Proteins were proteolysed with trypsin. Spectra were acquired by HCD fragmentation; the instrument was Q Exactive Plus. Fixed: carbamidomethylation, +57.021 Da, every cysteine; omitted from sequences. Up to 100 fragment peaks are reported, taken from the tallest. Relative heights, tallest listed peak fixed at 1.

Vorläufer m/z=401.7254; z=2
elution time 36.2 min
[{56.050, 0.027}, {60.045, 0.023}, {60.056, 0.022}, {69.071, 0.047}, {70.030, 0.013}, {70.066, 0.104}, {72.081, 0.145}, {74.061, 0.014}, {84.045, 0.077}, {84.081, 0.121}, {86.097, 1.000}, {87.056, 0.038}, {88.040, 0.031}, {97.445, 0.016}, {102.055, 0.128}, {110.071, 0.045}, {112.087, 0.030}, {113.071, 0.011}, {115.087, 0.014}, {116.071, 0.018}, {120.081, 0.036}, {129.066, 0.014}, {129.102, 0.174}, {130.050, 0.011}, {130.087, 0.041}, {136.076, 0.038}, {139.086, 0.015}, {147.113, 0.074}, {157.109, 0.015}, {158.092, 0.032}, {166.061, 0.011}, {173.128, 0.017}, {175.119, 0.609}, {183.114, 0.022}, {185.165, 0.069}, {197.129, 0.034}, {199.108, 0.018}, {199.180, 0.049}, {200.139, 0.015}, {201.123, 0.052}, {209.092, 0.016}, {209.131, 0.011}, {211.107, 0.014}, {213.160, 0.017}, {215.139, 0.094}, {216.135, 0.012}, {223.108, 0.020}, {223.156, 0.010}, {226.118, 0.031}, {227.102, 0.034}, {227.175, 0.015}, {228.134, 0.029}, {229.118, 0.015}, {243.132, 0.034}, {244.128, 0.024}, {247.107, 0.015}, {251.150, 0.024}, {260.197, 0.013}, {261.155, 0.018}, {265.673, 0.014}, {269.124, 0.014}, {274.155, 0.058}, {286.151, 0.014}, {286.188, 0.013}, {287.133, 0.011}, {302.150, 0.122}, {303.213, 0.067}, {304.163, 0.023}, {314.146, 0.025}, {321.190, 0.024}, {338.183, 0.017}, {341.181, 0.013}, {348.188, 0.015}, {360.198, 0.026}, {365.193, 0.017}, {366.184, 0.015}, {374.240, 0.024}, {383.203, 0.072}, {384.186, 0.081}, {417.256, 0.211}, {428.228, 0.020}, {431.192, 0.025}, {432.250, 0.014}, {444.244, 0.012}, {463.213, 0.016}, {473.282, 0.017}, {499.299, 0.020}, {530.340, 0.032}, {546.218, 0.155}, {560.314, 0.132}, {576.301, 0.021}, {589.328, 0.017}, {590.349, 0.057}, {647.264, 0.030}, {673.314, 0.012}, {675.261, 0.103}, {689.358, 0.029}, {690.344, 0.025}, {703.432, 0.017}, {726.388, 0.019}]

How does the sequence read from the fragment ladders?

A neutral mass of 801.436 Da follows from the precursor at m/z 401.7254 with charge 2+.

For the y series, read from the C-terminus and start from water plus a proton (19.018):
y1 175.119: +156.101 = R
y3 360.198: +185.079 = a mass that would fit A + N, or G + Q
y4 473.282: +113.084 = L/I
y5 560.314: +87.032 = S
y6 689.358: +129.044 = E
From the last y ion to the whole peptide (MH+): 113.09 = L/I

These singly charged ions give only part of the sequence: LESL[gap 185.079]R. L stands for leucine or isoleucine, which have the same mass.

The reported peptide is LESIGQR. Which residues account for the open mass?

185.079 = GQ (calculated 185.080)
The whole peptide comes to 801.434 Da, against 801.436 measured.

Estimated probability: 95%
Matched peaks: 175.119 y1+ | 360.198 y3+ | 473.282 y4+ | 560.314 y5+ | 689.358 y6+ | 243.132 b2+ | 157.109 y1-H2O+ | 158.092 y1-NH3+ | 286.151 y2-NH3+ | 215.139 a2+ | 60.045 immonium S | 84.045 immonium E-H2O | 86.097 immonium L/I | 102.055 immonium E | 112.087 immonium R-NH3